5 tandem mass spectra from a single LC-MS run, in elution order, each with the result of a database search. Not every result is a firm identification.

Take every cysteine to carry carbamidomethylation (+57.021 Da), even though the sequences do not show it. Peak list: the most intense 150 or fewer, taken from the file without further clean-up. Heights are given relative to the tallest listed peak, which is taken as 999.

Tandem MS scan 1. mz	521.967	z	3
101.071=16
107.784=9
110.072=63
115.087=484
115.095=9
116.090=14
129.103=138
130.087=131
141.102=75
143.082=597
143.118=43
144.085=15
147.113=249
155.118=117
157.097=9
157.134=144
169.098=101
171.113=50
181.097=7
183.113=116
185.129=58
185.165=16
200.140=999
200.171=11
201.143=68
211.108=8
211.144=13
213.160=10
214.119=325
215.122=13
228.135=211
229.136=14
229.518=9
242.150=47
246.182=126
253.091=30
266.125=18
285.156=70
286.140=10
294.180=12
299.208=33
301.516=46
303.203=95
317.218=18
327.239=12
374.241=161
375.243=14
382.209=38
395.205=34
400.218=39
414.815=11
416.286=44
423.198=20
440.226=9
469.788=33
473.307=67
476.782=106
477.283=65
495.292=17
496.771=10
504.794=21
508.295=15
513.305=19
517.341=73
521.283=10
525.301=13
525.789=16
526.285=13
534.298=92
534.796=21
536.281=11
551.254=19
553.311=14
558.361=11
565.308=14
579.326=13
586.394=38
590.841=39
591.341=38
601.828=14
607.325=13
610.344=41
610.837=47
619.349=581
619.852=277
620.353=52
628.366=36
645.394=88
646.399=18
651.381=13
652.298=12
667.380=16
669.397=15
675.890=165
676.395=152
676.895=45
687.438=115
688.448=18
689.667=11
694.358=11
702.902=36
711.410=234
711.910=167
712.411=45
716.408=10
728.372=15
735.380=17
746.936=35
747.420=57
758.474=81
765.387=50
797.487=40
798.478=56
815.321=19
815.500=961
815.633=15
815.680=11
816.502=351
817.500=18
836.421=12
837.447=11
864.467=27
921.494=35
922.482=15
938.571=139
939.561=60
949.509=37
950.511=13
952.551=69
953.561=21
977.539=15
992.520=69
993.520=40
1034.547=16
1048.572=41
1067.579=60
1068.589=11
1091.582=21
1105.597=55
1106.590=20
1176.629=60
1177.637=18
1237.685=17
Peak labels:
815.500  y8
143.082  b2
619.349  y12^2
115.087  a2
816.502  y8 M+1
214.119  b3
619.852  y12^2 M+1
147.113  y1
711.410  y14^2
228.135  int. VGA
711.910  y14^2 M+1
675.890  y13^2
374.241  y4
676.395  y13^2 M+1
157.134  int. AL-CO
129.103  y1-H2O
130.087  y1-NH3
246.182  y2
687.438  y7
476.782  y9^2
534.298  y10^2
952.551  y9
473.307  y5
477.283  y9^2 M+1
110.072  Imm-H
1067.579  y10
185.129  int. AL
798.478  y8-NH3
620.353  y12^2 M+2
171.113  int. LG
610.837  y12-NH3^2
242.150  int. ALG
712.411  y14^2 M+2
676.895  y13^2 M+2
143.118  int. LG-CO
610.344  y12-H2O^2
797.487  y8-H2O
590.841  y11^2
586.394  y6
591.341  y11^2 M+1
702.902  y14-NH3^2
746.936  y15^2
299.208  y3-H2O
253.091  int. DH
1091.582  b11
953.561  y9 M+1
534.796  y10^2 M+1
423.198  int. GLDH
266.125  int. HQ
817.500  y8 M+2
688.448  y7 M+1
317.218  y3
1237.685  y12
667.380  y13-NH3^2
101.071  Imm-Q
185.165  int. LV-CO
525.789  y10-NH3^2
144.085  b2 M+1
229.136  int. VGA M+1
375.243  y4 M+1
116.090  a2 M+1
215.122  b3 M+1
1068.589  y10 M+1
286.140  int. GLD
213.160  int. LV
157.097  int. VG
Rank 1: AAALGLDHQTLVGAVK, probability 99%

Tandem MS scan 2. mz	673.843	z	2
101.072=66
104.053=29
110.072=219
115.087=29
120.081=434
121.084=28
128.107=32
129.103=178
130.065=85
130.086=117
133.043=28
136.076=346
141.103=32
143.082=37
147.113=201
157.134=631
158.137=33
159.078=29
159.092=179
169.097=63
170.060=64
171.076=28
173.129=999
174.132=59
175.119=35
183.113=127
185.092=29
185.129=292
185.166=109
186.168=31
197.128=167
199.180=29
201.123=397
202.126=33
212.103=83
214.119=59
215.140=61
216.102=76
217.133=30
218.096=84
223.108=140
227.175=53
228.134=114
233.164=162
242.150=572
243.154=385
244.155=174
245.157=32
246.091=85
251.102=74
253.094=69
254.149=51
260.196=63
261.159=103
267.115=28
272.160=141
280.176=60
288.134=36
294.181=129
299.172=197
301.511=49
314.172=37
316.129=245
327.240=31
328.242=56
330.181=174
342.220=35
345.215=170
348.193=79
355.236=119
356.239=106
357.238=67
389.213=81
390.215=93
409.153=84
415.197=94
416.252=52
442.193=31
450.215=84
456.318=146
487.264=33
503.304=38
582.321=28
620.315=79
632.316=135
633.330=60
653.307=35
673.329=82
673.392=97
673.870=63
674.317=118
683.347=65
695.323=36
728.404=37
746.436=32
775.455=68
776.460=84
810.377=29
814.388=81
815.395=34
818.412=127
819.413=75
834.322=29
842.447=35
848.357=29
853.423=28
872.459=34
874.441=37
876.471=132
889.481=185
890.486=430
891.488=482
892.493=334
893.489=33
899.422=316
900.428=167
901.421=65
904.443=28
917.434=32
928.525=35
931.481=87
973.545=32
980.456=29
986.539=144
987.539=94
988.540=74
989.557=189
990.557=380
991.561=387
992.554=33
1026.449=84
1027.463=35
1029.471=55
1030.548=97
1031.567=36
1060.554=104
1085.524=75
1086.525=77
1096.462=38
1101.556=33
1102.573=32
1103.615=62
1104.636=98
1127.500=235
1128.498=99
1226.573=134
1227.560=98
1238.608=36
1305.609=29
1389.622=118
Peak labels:
316.129  b2
147.113  y1
159.092  Imm-W
129.103  y1-H2O
345.215  y3
632.316  y6
818.412  y7
130.086  y1-NH3
1030.548  y9
415.197  b3
931.481  y8
819.413  y7 M+1
416.252  y4
288.134  a2
Rank 1: WEVLWSEAPTK selected as M+1, probability 85%; or something unlisted, probability 15%

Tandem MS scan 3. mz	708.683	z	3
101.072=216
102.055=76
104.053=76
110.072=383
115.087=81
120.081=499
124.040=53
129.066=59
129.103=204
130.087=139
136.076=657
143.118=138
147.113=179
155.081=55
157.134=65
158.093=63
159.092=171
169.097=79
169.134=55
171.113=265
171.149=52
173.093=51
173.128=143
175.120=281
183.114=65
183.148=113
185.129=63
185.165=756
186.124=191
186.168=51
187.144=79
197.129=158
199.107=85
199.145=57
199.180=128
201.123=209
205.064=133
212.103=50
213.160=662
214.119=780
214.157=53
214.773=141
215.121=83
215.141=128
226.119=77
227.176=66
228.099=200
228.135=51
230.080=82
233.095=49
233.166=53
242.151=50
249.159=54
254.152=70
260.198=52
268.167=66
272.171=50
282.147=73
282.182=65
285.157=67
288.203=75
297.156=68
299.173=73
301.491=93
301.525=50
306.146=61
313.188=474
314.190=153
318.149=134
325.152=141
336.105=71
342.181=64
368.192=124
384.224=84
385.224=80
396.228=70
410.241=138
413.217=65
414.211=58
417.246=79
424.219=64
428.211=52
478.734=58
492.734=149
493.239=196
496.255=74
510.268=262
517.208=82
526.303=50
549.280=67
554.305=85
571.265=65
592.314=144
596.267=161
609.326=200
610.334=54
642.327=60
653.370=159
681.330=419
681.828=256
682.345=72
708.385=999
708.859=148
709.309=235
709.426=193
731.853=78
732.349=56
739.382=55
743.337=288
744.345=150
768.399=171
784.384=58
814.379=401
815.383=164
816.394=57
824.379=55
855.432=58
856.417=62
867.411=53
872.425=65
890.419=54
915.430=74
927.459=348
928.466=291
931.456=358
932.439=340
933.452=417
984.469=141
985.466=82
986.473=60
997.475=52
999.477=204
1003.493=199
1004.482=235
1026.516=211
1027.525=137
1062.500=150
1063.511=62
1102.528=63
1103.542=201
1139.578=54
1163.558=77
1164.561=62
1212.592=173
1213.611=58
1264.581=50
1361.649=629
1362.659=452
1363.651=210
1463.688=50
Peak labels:
185.165  a2
213.160  b2
136.076  Imm-Y
1361.649  y11
1362.659  y11 M+1
681.330  y11^2
110.072  Imm-H
931.456  y7
175.120  y1
681.828  y11^2 M+1
1363.651  y11 M+2
1003.493  y17-H2O^2
768.399  y6
653.370  y5
1062.500  y8
318.149  int. IGM(ox)
554.305  y4
417.246  y3
731.853  y12^2
1163.558  y9
104.053  Imm-M
102.055  Imm-E
288.203  y2
336.105  int. GM(ox)M
158.093  y1-NH3
1063.511  y8 M+1
1164.561  y9 M+1
732.349  y12^2 M+1
186.168  a2 M+1
Rank 1: VIIGM(ox)MTPTTMYDVHELR selected as M+1, probability 55%; or VIIGMM(ox)TPTTMYDVHELR selected as M+1, probability 40%
The peaks do not settle the modification site.

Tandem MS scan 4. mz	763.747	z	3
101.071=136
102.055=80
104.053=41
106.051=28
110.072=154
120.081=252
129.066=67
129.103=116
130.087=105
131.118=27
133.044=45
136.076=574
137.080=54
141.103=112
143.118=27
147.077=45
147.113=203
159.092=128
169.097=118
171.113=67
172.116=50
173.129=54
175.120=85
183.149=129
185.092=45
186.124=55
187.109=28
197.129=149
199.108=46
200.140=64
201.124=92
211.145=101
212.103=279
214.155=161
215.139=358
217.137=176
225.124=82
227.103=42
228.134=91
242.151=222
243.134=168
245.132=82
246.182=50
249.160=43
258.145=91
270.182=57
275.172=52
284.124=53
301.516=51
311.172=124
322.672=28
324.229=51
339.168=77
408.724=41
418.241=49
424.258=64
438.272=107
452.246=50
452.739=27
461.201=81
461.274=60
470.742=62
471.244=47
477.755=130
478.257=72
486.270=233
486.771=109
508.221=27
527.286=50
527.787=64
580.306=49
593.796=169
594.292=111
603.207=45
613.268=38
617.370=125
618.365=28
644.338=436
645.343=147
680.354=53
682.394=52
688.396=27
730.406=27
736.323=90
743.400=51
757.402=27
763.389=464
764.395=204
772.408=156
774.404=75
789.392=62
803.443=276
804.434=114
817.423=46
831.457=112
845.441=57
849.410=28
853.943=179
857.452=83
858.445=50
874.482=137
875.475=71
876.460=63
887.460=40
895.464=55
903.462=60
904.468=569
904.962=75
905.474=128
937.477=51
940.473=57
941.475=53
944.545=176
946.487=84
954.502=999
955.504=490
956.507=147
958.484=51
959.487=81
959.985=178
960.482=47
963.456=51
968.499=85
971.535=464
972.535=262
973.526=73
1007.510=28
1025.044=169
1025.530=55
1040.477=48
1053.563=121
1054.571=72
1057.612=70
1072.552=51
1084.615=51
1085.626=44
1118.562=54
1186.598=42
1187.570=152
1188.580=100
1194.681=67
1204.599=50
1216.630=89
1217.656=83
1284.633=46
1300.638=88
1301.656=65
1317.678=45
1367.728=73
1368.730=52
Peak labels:
954.502  y9
136.076  Imm-Y
955.504  y9 M+1
644.338  y6
645.343  y6 M+1
956.507  y9 M+2
101.071  Imm-Q
477.755  y9^2
311.172  int. VPN
1053.563  y10
594.292  int. PNVPEG
1216.630  y11
175.120  y1
857.452  b9
461.201  b5
959.487  b10 M+1
102.055  Imm-E
478.257  y9^2 M+1
1054.571  y10 M+1
527.787  y10^2 M+1
940.473  b10-H2O
137.080  Imm-Y M+1
941.475  b10-H2O M+1
284.124  int. PEG
937.477  y9-NH3
743.400  y7
958.484  b10
527.286  y10^2
418.241  y4
147.077  a2
322.672  y6^2
757.402  p-NH3^3
Rank 1: SSSQAPLSVTLYVPNVPEGSVR selected as M+2, probability 90%
Likely interfering peptide: QLNIEVHSPADLPAWGNSIVK/3 at m/z 763.41, with y1 147.113, b2 242.151, y2 246.182, y7 803.443, y8 874.482, y9 971.535, y10 1084.615, b11 1204.599, b12 1317.678, y13 1367.728

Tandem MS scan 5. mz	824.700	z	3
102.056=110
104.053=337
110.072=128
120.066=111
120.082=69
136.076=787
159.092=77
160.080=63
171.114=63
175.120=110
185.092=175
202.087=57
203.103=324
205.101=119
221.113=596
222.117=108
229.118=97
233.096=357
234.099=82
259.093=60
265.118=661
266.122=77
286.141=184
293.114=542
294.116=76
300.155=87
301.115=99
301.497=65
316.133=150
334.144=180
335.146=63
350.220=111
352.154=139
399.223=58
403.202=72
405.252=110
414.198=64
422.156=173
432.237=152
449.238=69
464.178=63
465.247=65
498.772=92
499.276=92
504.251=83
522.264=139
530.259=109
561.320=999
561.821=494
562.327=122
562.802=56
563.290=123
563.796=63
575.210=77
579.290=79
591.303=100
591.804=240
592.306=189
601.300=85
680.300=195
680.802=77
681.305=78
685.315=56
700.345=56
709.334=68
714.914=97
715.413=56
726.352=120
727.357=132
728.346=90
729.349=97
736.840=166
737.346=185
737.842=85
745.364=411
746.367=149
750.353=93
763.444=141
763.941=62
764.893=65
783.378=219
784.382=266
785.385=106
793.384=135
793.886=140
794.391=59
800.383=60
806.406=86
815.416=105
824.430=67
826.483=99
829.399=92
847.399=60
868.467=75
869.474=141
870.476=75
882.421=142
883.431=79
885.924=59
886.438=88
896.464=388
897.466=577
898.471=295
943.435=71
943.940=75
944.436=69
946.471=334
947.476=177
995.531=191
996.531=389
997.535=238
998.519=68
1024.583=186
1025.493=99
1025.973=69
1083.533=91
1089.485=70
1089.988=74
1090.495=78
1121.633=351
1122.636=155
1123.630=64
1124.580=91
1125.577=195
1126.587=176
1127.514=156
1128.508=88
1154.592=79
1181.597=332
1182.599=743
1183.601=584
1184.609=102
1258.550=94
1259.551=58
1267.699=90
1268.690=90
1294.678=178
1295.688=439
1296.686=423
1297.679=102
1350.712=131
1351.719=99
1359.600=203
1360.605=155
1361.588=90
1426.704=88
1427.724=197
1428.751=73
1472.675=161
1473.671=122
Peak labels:
136.076  Imm-Y
265.118  a2
293.114  b2
745.364  y6
104.053  Imm-M
784.382  y13-H2O^2
1359.600  y11
680.300  y11^2
737.346  y12^2 M+1
422.156  b3
736.840  y12^2
1472.675  y12
1127.514  y9
1360.605  y11 M+1
432.237  y3
746.367  y6 M+1
882.421  y7
793.886  y13^2 M+1
793.384  y13^2
727.357  y6-H2O
110.072  Imm-H
1473.671  y12 M+1
175.120  y1
102.056  Imm-E
301.115  int. DNA
729.349  y6-NH3 M+1
1258.550  y10
728.346  y6-NH3
1128.508  y9 M+1
737.842  y12^2 M+2
883.431  y7 M+1
1090.495  y18^2 M+2
681.305  y11^2 M+2
680.802  y11^2 M+1
159.092  Imm-W
266.122  a2 M+1
294.116  b2 M+1
943.940  y16^2 M+1
1089.988  y18^2 M+1
943.435  y16^2
1089.485  y18^2
944.436  y16^2 M+2
414.198  int. DNAI
464.178  int. YDNA
885.924  y15^2
794.391  y13^2 M+2
1259.551  y10 M+1
Rank 1: YEEYDNAIITMMNHPTDAWR selected as M+2, probability 70%; or YEEYDNAILTMMNHPTDAWR selected as M+2, probability 30%
The I/L forms fit the peaks equally well.

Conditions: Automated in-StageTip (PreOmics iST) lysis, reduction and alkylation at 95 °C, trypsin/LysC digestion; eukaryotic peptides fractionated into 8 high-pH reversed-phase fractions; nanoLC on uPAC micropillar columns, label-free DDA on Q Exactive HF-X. Sample conditions: organism: Gallus gallus; fraction: high-pH fraction 7. enzyme=trypsin. Fragmentation by HCD.